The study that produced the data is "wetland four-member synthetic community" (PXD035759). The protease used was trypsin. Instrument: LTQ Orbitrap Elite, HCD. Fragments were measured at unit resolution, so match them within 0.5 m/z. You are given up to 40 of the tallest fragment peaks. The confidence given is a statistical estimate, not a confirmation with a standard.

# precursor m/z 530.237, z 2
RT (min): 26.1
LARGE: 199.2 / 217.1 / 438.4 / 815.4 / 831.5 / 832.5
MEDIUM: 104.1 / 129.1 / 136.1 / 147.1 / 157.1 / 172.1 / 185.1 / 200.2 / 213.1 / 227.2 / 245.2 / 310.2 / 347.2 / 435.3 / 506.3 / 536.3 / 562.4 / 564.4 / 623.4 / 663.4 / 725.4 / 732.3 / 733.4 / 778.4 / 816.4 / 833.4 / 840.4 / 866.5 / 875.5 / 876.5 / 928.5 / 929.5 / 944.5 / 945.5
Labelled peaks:
- y1, 147.1
- y2, 310.2
- y6, 815.4
- y7, 928.5
- b2, 245.2
- y1-H2O, 129.1
- b2-H2O, 227.2
- b6-H2O, 732.3
- a2, 217.1
- Imm-Y, 136.1
- y6 13C, 816.4
- y7 13C, 929.5
Putative peptide: MLNEMMYK
Match probability: 98%
PTMs: none; Elemental formula: C45H74N10O13S3; Calculated mass: 1058.4599 Da; Bond coverage: 4 of 7; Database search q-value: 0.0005; Species: Ruminiclostridium cellulolyticum